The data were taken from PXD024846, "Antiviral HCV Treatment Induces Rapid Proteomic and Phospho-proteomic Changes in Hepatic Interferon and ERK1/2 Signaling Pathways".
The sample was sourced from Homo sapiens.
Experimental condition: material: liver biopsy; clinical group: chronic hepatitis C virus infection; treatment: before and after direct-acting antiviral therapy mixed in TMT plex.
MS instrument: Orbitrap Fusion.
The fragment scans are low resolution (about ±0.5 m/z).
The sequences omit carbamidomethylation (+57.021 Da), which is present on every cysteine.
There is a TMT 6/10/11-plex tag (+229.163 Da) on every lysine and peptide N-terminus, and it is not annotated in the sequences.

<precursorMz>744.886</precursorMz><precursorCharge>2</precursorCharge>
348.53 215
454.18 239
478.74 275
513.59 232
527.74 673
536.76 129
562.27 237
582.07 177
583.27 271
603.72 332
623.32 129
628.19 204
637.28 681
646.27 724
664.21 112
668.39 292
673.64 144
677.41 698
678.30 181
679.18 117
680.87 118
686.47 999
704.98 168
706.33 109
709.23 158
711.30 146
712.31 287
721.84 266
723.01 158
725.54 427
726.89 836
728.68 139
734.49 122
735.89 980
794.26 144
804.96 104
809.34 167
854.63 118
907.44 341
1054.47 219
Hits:
1. RQS(+79.97)ILFSTEV	near certain, 99%
PTMs: phosphorylation on S3; Chemical formula: C60[13C]4H107N15[15N]O22P; Calculated mass: 1487.7588 Da; Bonds covered: 4 of 9; Protein: Breakpoint cluster region protein (BCR, P11274); Precursor neutral mass: 1487.757 Da
Peak assignments:
348.53 215 n/a
454.18 239 n/a
478.74 275 b6-98^2
513.59 232 n/a
527.74 673 b6^2
536.76 129 n/a
562.27 237 n/a
582.07 177 y5
583.27 271 b3-98
603.72 332 n/a
623.32 129 n/a
628.19 204 n/a
637.28 681 b9-98^2
646.27 724 n/a
664.21 112 b3-17
668.39 292 n/a
673.64 144 n/a
677.41 698 n/a
678.30 181 n/a
679.18 117 n/a
680.87 118 n/a
686.47 999 b9^2
704.98 168 n/a
706.33 109 n/a
709.23 158 n/a
711.30 146 n/a
712.31 287 n/a
721.84 266 n/a
723.01 158 n/a
725.54 427 n/a
726.89 836 n/a
728.68 139 n/a
734.49 122 n/a
735.89 980 parent-18^2
794.26 144 b4
804.96 104 n/a
809.34 167 b5-98
854.63 118 n/a
907.44 341 b5
1054.47 219 b6